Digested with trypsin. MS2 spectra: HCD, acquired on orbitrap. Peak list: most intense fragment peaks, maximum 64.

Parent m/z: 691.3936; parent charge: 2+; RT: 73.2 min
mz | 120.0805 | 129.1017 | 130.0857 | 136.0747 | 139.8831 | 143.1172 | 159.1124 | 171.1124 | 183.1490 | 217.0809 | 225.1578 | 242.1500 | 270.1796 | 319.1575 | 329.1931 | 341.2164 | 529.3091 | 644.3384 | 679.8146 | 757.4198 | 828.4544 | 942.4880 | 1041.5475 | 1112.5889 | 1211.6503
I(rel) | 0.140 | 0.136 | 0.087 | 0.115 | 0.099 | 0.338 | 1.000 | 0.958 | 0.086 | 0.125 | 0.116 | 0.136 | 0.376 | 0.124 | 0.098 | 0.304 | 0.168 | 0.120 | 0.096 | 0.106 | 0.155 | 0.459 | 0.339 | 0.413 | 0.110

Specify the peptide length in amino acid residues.
The peptide is 14 residues long.

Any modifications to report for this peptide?
No, there is none to report.

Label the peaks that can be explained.
143.1172 (a2), 171.1124 (b2), 242.1500 (int. AVA), 270.1796 (b3), 329.1931 (y3), 341.2164 (b4), 529.3091 (y5), 644.3384 (y6), 757.4198 (y7), 828.4544 (y8), 942.4880 (y9), 1112.5889 (y11), 1211.6503 (y12)

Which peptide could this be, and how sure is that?
VAVAVNALDSIGPR
Confidence in the match: 0.99

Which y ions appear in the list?
y3, y5, y6, y7, y8, y9, y11 and y12.

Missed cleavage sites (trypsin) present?
No site was missed.